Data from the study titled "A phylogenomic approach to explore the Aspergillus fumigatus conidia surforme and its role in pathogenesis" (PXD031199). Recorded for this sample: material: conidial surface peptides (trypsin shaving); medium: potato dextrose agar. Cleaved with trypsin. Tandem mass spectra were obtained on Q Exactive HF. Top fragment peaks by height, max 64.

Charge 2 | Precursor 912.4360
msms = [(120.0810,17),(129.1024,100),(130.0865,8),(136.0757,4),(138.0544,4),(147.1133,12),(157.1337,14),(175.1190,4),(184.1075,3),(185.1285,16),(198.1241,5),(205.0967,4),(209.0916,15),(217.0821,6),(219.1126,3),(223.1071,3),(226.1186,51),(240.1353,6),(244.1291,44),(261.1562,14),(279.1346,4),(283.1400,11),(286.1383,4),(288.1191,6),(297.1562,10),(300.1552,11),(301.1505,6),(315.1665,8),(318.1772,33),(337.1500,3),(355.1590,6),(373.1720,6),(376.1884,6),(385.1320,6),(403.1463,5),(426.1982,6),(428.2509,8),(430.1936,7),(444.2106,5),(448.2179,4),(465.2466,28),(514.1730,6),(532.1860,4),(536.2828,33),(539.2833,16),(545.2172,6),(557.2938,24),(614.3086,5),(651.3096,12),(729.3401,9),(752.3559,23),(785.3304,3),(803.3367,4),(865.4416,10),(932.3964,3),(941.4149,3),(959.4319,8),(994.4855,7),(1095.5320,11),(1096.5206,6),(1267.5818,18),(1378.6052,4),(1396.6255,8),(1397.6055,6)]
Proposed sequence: LADKEGDTEITDAFGNK
Match confidence: 99%
Modifications: none | Molecular formula: C77H122N20O31 | Monoisotopic mass: 1822.8585 Da | Precursor mass error: -0.6 ppm | Share of listed intensity explained: 75% | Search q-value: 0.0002 | Order not fixed by the main ion series: L1-A2
What each peak is: 129.1024 y1-18, 244.1291 y2-17, 536.2828 y5, 318.1772 y3, 465.2466 y4, 557.2938 b5, 752.3559 y7, 1267.5818 y12, 120.0810 F immonium, 185.1285 b2, 539.2833 b5-18, 157.1337 a2, 261.1562 y2, 651.3096 y6, 147.1133 y1, 1095.5320 y10, 300.1552 b3, 865.4416 y8, 729.3401 b7, 1396.6255 y13, 130.0865 y1-17, 959.4319 b9, 428.2509 b4, 315.1665 ADK internal, 994.4855 y9, 430.1936 DKEG internal, 355.1590 DKE-18 internal, 288.1191 TDA internal, 373.1720 DKE internal, 301.1505 y3-17, 217.0821 DT internal, 403.1463 EGDT internal, 444.2106 ADKE internal, 614.3086 b6, 1378.6052 y13-18, 205.0967 FG internal, 448.2179 y4-17, 941.4149 b9-18, 219.1126 AF internal